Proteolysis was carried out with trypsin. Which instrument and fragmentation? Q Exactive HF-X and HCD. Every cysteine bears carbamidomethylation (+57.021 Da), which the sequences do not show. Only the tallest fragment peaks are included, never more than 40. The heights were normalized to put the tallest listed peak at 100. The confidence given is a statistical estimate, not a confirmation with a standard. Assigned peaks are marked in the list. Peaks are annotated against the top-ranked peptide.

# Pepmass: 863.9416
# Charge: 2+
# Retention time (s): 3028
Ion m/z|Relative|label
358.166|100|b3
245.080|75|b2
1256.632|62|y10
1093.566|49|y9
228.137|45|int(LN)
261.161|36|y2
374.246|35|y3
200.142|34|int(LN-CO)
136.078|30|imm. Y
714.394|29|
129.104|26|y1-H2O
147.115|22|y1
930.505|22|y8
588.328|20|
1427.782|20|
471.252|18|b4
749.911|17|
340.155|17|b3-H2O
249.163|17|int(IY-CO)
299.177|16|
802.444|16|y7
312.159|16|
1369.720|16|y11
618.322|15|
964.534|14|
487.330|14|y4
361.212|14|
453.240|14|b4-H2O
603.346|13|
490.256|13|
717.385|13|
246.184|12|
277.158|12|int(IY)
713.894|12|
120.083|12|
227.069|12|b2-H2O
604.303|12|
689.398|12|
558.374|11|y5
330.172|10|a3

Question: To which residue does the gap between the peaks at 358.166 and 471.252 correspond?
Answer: A gap of 113.086 fits leucine or isoleucine (L/I), residue mass 113.084.

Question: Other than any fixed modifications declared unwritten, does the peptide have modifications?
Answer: Modifications to report: none.

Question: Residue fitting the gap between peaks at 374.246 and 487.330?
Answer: The spacing of 113.084 matches leucine or isoleucine (L/I), whose residue mass is 113.084.

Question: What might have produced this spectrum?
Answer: {"EDIIYYQDEAILNK": "very high"}